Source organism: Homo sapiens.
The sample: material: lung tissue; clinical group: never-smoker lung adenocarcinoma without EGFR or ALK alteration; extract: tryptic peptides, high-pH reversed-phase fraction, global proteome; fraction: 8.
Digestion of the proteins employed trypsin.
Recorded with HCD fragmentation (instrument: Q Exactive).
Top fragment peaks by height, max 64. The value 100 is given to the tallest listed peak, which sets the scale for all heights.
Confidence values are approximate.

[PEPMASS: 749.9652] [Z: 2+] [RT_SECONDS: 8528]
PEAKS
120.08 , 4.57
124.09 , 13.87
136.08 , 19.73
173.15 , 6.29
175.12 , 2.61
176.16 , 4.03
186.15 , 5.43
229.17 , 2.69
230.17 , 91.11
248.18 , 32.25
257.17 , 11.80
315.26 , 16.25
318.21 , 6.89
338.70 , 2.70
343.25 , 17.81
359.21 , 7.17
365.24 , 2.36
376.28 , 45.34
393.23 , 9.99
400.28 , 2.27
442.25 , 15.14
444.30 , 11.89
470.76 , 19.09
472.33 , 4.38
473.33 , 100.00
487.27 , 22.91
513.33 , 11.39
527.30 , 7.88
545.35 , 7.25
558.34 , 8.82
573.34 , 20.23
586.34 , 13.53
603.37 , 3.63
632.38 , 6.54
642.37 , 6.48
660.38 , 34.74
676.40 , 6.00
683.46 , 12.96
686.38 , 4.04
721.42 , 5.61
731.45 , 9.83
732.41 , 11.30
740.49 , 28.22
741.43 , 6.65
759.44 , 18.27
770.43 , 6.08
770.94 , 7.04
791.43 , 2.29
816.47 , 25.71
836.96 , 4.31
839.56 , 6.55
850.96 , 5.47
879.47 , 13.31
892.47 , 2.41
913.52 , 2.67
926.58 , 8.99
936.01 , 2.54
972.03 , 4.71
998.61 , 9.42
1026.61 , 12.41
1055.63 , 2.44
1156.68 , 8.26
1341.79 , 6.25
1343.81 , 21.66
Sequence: (+229.16)-LTESVGPLPK(+229.16), 0.99
Mods: a TMT 6/10/11-plex tag on the N-terminus and a TMT 6/10/11-plex tag on K10
Precursor error: -0.9 ppm
Matched intensity: 60%
Bonds covered: 9 of 9
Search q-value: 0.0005
Stretches of unproven order: none
Matched peaks: tag ion = 230.17, a1 = 315.26, b1 = 343.25, y1 = 376.28, b2 = 444.30, y2 = 473.33, a3 = 545.35, b3 = 573.34, a4 = 632.38, b4-H2O = 642.37, b4 = 660.38, y4 = 683.46, a5 = 731.45, y5 = 740.49, b5-H2O = 741.43, b5 = 759.44, b6 = 816.47, y6 = 839.56, b7 = 913.52, y7 = 926.58, a8 = 998.61, b8 = 1026.61, y8 = 1055.63, y9 = 1156.68